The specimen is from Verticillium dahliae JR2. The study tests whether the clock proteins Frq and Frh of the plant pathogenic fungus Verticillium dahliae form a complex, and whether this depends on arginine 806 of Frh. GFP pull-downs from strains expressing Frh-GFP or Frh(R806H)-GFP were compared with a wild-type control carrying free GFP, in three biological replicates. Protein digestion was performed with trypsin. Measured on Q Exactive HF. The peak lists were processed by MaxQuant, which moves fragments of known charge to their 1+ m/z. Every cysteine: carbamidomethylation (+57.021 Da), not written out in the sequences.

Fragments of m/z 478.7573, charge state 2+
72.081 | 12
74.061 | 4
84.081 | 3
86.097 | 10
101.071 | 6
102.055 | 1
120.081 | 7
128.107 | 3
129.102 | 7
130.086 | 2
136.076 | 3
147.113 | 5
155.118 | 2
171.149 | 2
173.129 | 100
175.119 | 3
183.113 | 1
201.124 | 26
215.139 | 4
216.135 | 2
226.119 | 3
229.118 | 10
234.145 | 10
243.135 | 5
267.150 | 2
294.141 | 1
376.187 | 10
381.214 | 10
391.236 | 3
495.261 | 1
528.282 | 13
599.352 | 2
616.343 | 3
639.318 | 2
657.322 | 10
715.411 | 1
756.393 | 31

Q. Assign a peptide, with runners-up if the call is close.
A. TVVEFFSK
Confidence: 99%
Also possible: n/a

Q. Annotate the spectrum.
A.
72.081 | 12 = imm(V)
74.061 | 4 = a1
84.081 | 3 = imm(K-NH3)
86.097 | 10 = ?
101.071 | 6 = ?
102.055 | 1 = imm(E)
120.081 | 7 = imm(F)
128.107 | 3 = ?
129.102 | 7 = y1-H2O
130.086 | 2 = y1-NH3
136.076 | 3 = ?
147.113 | 5 = y1
155.118 | 2 = ?
171.149 | 2 = ?
173.129 | 100 = a2
175.119 | 3 = ?
183.113 | 1 = b2-H2O
201.124 | 26 = b2
215.139 | 4 = ?
216.135 | 2 = y2-H2O
226.119 | 3 = ?
229.118 | 10 = int. VE
234.145 | 10 = y2
243.135 | 5 = ?
267.150 | 2 = ?
294.141 | 1 = ?
376.187 | 10 = int. VEF
381.214 | 10 = y3
391.236 | 3 = ?
495.261 | 1 = ?
528.282 | 13 = y4
599.352 | 2 = ?
616.343 | 3 = ?
639.318 | 2 = y5-H2O
657.322 | 10 = y5
715.411 | 1 = ?
756.393 | 31 = y6

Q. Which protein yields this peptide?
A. Dienelactone hydrolase domain-containing protein (BJF96_g7893, A0AA44WGP3), residues 245 to 252 (shared; other genes: 1).